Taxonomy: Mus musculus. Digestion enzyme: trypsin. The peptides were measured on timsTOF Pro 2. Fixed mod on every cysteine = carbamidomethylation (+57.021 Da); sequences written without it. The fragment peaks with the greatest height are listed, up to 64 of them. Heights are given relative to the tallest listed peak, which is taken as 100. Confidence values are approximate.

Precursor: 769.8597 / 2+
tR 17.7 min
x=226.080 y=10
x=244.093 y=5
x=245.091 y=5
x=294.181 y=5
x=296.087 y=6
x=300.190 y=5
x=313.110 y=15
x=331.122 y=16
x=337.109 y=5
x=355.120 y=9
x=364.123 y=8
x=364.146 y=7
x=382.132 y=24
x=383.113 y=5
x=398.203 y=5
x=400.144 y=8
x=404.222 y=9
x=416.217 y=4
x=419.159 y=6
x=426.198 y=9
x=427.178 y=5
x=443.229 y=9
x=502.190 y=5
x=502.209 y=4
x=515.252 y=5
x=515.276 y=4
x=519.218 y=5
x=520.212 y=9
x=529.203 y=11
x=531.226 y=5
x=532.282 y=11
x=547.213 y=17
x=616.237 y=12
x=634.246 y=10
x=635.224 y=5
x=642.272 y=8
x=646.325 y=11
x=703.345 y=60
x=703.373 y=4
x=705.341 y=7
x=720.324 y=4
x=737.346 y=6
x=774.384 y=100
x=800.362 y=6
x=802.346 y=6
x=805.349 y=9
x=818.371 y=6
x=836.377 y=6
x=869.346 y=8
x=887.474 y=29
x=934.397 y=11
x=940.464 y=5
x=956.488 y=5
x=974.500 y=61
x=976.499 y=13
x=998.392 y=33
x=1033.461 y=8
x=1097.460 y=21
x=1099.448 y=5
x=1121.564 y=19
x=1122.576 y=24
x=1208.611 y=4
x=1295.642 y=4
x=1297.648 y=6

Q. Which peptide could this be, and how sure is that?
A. ENSSFSLAGNQQTR
Est. probability: 99%

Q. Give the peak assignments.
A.
404.22 y3
532.28 y4
646.33 y5
703.35 y6
774.38 y7
887.47 y8
974.50 y9
1121.56 y10
1208.61 y11
1295.64 y12
705.34 y13^2
244.09 b2
331.12 b3
836.38 b8
515.25 y4-17
956.49 y9-18
226.08 b2-18
313.11 b3-18
400.14 b4-18
547.21 b5-18
634.25 b6-18
635.22 b6-17
818.37 b8-18
1122.58 y10 iso1